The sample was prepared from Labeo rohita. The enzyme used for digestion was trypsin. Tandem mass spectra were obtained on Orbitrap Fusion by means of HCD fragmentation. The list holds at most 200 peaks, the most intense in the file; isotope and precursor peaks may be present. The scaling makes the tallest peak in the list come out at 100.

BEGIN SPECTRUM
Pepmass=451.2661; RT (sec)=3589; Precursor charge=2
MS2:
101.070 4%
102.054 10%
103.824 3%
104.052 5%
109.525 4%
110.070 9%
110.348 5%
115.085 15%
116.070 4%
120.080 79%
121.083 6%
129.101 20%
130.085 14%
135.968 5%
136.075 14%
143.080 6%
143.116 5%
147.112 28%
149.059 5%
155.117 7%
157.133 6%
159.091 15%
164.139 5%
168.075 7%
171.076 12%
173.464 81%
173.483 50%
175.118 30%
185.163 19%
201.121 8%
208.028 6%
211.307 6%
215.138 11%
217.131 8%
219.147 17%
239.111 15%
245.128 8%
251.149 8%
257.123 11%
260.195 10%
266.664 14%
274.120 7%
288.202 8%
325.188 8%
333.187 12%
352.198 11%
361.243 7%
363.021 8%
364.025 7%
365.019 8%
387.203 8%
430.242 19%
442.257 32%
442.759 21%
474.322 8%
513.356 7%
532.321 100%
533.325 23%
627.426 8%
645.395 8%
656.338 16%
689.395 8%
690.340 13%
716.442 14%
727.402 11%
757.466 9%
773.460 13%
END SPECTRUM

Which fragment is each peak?
- y1 +R, 175.118
- y2 +I, 288.202
- y4 +PF, 532.321
- y4++, 266.664
- y6 +AI, 716.442
- y7 +G, 773.460
- b3 +QGA, 257.123
- b7, 727.402
- b2-H2O, 168.075
- b3-H2O, 239.111
- b4-H2O, 352.198
- a1, 101.070
- parent-H2O++, 442.257
- imm F, 120.080
- imm F isotope, 121.083
- parent-H2O++ isotope, 442.759
- y4 isotope, 533.325

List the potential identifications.
QGAIPFIR
Assignment confidence: very high

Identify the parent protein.
Fatty-acid amide hydrolase 1 (H4Q32_011697, A0ABQ8MK17), residues 185 to 192; the same sequence is also encoded elsewhere (other genes: 1).

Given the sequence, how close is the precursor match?
Using the theoretical m/z of 451.2663, one obtains an error of -0.5 ppm.

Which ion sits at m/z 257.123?
The peak at m/z 257.123 belongs to b3, i.e. the first 3 residues (QGA), charge 1+.